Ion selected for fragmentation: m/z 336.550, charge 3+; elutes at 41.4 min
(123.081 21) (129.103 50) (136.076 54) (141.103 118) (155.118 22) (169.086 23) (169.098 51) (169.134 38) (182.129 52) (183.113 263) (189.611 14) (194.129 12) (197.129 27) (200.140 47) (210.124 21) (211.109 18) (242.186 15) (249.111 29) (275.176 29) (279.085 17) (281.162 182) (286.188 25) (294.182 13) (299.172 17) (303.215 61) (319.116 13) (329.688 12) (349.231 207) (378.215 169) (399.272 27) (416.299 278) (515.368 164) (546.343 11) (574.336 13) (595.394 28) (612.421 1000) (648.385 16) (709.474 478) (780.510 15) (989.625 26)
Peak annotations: 303.22 [y2]; 416.30 [y3]; 515.37 [y4]; 612.42 [y5]; 709.47 [y6]; 780.51 [y7]; 299.17 [b3]; 286.19 [y2-NH3]; 399.27 [y3-NH3]; 595.39 [y5-NH3]; 210.12 [b2-H2O]; 211.11 [b2-NH3]; 281.16 [b3-H2O]; 378.22 [b4-H2O]; 574.34 [b6-H2O]; 200.14 [a2]; 141.10 [int(AP-CO)]; 169.10 [int(AP)]; 169.13 [int(PV-CO)]; 197.13 [int(PV)]; 242.19 [int(LK)]; 294.18 [int(PPV)]
Interpretation: QVAPPVLKR [99%]
Formula: C46H82N14O11; Calculated monoisotopic mass: 1006.6287 Da; Intensity explained: 76%; Bonds covered: 6 of 8; Protein match: ER membrane protein complex subunit 1 (EMC1, Q8N766); Residues: 613-621; Protein's organism: Homo sapiens; Residues the ladder does not order: Q1-V2, K8-R9

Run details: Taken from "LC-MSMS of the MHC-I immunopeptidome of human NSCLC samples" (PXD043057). Sample organism: Homo sapiens. Recorded for this sample: material: lung tumor tissue; clinical group: non-small cell lung carcinoma; extract: MHC class I immunoprecipitation (W6/32), eluted peptides. Enzyme: none (no digestion step). Tandem mass spectra were obtained on orbitrap.